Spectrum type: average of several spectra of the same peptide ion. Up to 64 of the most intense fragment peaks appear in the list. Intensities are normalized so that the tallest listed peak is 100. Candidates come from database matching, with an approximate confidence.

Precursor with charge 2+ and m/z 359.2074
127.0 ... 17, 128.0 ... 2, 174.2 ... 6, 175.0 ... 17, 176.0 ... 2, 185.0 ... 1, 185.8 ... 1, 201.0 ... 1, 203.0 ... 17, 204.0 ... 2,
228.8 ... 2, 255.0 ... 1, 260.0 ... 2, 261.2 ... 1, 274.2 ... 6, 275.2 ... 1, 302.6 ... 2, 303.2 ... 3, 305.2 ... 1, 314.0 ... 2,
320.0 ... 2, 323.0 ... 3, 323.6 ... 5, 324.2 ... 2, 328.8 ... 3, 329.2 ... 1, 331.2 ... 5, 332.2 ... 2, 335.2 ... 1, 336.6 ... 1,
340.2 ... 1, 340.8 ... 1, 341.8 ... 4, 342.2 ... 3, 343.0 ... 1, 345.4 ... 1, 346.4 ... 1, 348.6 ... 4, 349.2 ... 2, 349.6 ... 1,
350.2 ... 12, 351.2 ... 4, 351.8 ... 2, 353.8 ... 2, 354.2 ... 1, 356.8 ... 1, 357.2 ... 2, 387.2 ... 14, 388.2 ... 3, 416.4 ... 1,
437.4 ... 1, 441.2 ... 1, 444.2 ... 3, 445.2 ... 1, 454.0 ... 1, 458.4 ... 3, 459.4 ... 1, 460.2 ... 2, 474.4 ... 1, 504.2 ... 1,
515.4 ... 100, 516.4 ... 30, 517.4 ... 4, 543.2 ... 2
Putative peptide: AMGAIVR
How sure: firm
PTMs: none
Chemical formula: C30H56N10O8S
Calculated monoisotopic mass: 716.4003 Da
Matched intensity: 65%
Bonds covered: 4 of 6
Residues the ladder does not order: A1-M2, V6-R7
Explained peaks: 175.0: y1 or a2 | 203.0: b2 | 260.0: b3 | 274.2: y2 | 331.2: b4 | 350.2: precursor-H2O^2+ | 387.2: y3 | 388.2: y3 isotope | 444.2: b5 | 445.2: b5 isotope | 458.4: y4 | 515.4: y5 | 516.4: y5 isotope

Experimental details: Organism of origin: Danio rerio. The experiment used CID for fragmentation. Expect fragment mass errors of up to 0.5 m/z.